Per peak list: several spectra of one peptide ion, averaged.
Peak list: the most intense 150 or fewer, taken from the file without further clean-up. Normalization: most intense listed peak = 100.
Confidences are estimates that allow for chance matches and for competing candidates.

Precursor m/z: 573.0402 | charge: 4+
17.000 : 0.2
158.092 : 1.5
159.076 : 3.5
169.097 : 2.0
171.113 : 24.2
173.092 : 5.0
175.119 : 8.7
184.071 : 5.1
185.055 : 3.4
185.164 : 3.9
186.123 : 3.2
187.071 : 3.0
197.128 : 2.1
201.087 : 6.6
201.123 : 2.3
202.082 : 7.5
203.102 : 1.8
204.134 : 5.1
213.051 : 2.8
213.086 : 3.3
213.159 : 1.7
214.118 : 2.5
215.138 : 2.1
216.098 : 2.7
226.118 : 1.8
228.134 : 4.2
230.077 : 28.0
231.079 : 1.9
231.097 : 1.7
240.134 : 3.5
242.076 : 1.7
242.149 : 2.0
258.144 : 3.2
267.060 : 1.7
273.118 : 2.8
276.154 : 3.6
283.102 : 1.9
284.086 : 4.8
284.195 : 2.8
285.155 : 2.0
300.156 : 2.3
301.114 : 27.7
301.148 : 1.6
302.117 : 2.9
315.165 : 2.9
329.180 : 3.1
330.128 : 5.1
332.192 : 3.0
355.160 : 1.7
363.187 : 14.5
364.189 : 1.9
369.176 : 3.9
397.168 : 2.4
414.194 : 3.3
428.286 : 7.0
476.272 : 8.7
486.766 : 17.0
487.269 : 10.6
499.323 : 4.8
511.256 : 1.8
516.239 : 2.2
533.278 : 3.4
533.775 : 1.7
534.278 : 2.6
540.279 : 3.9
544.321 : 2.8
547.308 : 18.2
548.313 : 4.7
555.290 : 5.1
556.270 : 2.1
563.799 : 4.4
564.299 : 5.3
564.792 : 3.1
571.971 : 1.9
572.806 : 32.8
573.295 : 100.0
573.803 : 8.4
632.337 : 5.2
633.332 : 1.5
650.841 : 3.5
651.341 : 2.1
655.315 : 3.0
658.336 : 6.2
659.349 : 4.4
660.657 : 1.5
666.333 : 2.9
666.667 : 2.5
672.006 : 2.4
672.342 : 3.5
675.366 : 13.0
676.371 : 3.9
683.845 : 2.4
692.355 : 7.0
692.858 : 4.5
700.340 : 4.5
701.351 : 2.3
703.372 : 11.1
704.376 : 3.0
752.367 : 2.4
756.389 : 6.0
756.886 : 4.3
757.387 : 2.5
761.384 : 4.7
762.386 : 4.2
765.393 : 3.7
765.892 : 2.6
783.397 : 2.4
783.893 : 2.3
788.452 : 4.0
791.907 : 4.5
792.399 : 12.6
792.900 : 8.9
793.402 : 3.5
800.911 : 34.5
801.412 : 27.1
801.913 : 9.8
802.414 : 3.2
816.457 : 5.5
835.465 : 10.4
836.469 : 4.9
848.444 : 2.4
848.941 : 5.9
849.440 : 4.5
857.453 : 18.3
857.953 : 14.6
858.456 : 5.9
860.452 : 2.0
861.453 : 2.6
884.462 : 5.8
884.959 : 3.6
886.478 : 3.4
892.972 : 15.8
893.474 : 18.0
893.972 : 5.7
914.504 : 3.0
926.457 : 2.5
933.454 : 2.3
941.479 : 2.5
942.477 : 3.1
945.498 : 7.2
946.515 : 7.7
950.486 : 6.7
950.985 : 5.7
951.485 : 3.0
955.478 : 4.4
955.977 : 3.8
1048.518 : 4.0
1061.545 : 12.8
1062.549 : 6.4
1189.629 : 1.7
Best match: AVNDAIAEM(+57.02)QKDGTLQALSEK
Confidence: moderate
Alternatives: (+57.02)-AVNDAIAEMQKDGTLQALSEK, very weak; AVNDAIAE(+57.02)MQKDGTLQALSEK, very weak
The site of the modification is ambiguous.
Species: Escherichia coli
Annotated peaks (best match):
171.113 b2
173.092 y3-H2O^2
258.144 y2-H2O
276.154 y2
285.155 b3
300.156 internal-DAI
301.114 internal-NDA
301.148 internal-KDG
302.117 internal-NDA isotope
329.180 y6-H2O^2
363.187 y3
364.189 y3 isotope
414.194 internal-NDAI
476.272 y4
547.308 y5
548.313 y5 isotope
650.841 y12-NH3^2
651.341 y12-NH3^2 isotope
658.336 y6-NH3
659.349 y12^2
675.366 y6
676.371 y6 isotope
788.452 y7
946.515 y9
955.478 b18-NH3^2
955.977 b18-NH3^2 isotope
1061.545 y10
1062.549 y10 isotope
1189.629 y11

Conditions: The sample material stems from Escherichia coli. MS/MS fragmentation: HCD.